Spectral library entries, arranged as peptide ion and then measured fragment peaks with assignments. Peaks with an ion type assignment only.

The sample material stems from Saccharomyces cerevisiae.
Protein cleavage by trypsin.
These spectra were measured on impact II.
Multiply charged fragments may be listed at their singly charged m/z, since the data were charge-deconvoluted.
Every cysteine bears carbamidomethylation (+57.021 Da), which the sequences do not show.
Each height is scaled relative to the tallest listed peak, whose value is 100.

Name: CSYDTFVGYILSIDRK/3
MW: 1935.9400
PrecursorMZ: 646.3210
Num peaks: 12
248.071 48 b2
366.131 23 internal SYD
366.229 36 y6(2+)
618.354 62 y5
731.449 76 y6
844.523 30 y7
888.956 20 y15(2+)
930.364 22 b8
1163.687 21 y10
1526.827 51 y13
1689.874 52 y14
1936.954 100 precursor
Chance of being right: 99%

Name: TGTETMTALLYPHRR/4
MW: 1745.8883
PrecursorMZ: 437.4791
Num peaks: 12
286.174 32 internal TAL
451.251 12 y3-17
472.202 20 b5-18
490.216 16 b5
548.305 80 y4-17
565.335 27 y4
728.394 77 y5
841.472 55 y6
954.565 96 y7
1025.603 100 y8
1126.650 83 y9
1239.679 14 y10-18
Chance of being right: 99%

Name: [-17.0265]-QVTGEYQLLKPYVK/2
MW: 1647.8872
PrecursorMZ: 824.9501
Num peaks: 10
211.111 19 b2
246.183 56 y2
294.142 38 b3-18
341.183 19 a4
351.169 27 b4-18
369.178 51 b4
498.222 61 b5
506.299 100 y4
661.289 25 b6
747.477 24 y6
Chance of being right: 99%